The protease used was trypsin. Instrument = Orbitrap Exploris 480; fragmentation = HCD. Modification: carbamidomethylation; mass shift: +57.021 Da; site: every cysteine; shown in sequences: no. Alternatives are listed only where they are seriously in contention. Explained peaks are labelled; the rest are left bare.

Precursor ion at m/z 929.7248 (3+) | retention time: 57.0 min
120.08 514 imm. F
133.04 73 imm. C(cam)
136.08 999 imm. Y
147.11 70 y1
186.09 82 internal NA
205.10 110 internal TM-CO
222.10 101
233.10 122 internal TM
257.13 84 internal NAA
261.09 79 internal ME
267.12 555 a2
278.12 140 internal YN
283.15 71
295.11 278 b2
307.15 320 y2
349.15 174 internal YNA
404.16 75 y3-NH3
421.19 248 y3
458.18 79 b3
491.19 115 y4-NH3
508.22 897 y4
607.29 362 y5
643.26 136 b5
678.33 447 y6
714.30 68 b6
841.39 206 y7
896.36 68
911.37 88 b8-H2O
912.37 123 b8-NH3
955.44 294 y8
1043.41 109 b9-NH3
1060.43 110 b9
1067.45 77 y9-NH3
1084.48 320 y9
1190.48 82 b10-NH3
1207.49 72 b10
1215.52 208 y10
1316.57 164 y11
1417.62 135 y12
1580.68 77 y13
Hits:
1) MYYNAANTMFYTTMENYAVSNCK (99%)
Modifications: only the fixed ones
Chemical formula: C121H175N29O39S4
Theoretical neutral mass: 2786.1485 Da
Error: +1.5 ppm
Backbone bonds with an ion: 18 of 22
Precursor neutral mass: 2786.153 Da